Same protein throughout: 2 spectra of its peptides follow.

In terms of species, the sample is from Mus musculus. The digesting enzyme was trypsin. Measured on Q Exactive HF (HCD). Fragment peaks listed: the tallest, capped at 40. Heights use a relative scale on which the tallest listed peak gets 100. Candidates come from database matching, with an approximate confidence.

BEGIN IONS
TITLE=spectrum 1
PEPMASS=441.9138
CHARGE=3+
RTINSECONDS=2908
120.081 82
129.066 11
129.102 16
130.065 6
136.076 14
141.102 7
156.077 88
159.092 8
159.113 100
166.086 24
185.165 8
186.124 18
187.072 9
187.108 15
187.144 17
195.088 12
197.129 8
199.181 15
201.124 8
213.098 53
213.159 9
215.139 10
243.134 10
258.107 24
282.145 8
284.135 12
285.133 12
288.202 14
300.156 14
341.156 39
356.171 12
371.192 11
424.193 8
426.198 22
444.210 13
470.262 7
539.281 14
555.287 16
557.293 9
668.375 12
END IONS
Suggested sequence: SVAGEIVLITGAGH
P(correct): 0.99
Annotation: 129.066: AG internal, 156.077: y1, 159.113: a2, 185.165: IV-CO internal, 187.072: GE internal, 187.108: b2, 187.144: IT-CO internal, 195.088: y2-H2O, 197.129: IT-H2O internal, 213.098: y2, 213.159: IV internal, 215.139: IT internal, 243.134: EI internal, 258.107: AGE internal, 282.145: GEI-H2O internal, 284.135: y3, 300.156: GEI internal, 341.156: y4, 371.192: AGEI internal, 424.193: y5-H2O, 426.198: b5-H2O, 444.210: b5, 539.281: b6-H2O, 555.287: y6, 557.293: b6, 668.375: y7

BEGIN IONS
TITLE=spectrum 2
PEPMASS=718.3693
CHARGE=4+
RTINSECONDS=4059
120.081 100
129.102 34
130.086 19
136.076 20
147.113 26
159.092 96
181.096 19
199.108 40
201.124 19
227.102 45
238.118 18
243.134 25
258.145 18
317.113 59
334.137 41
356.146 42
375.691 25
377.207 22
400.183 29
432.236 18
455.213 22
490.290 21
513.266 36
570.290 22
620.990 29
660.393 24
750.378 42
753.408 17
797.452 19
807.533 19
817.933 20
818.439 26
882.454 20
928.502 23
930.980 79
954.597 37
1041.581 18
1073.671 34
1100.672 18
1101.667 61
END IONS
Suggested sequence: PSTNLGPTLEPEEVVEHLMHGILTEK
P(correct): 0.98
Annotation: 129.102: y1-H2O, 130.086: y1-NH3, 147.113: y1, 258.145: a3, 356.146: EPE internal, 377.207: y3, 400.183: b4, 455.213: PEEV internal, 490.290: y4, 513.266: b5, 570.290: b6, 620.990: y16+++, 660.393: y6, 750.378: b8-H2O, 753.408: y13++, 797.452: y7, 817.933: y14++, 818.439: y14++ 13C, 882.454: y15++, 930.980: y16++, 1041.581: y9

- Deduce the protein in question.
  Estradiol 17-beta-dehydrogenase 11 (Hsd17b11, Q9EQ06).

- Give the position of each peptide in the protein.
  SVAGEIVLITGAGH (33-46), PSTNLGPTLEPEEVVEHLMHGILTEK (229-254).

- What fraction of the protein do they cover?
  A total of 40 of 298 residues (13%).